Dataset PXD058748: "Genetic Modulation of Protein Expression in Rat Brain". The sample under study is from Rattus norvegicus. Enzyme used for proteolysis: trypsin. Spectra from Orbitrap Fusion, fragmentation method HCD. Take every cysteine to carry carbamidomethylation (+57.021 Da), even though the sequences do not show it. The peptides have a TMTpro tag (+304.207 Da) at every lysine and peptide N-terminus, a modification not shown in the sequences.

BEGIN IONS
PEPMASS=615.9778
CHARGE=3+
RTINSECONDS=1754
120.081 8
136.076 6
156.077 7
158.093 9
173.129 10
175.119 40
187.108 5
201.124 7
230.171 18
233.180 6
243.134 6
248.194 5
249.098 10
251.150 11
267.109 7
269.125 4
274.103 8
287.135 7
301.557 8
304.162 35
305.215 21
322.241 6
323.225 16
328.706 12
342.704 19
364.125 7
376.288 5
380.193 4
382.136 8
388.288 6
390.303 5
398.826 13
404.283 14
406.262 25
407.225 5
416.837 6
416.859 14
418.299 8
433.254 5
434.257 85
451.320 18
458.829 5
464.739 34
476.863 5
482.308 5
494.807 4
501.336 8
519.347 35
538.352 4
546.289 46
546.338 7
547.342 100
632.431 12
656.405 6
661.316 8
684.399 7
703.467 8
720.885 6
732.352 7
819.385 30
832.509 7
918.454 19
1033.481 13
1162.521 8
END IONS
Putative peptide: ELHEDVSADLEER
Est. probability: 0.99
Formula: C71[13C]7H125N19[15N]2O30
Mass error: +2.1 ppm
From protein: Gem-associated protein 5 (Gemin5, D3ZGD0)
Position in protein: 877-889
Measured neutral mass: 1844.912 Da
Order taken from the database: L10-E11
Peak annotations:
* 158.093 = y1-NH3
* 175.119 = y1
* 187.108 = VS internal
* 243.134 = LE internal
* 249.098 = HE-H2O internal
* 251.150 = LH internal
* 267.109 = HE internal
* 274.103 = SAD internal
* 287.135 = y2-NH3
* 304.162 = y2
* 305.215 = intact tag
* 342.704 = b3²⁺
* 364.125 = HED-H2O internal
* 380.193 = LHE internal
* 382.136 = HED internal
* 406.262 = a1
* 407.225 = b4²⁺
* 434.257 = b1
* 464.739 = b5²⁺
* 519.347 = a2
* 546.289 = y4
* 547.342 = b2
* 656.405 = a3
* 661.316 = y5
* 684.399 = b3
* 732.352 = y6
* 819.385 = y7
* 918.454 = y8
* 1033.481 = y9
* 1162.521 = y10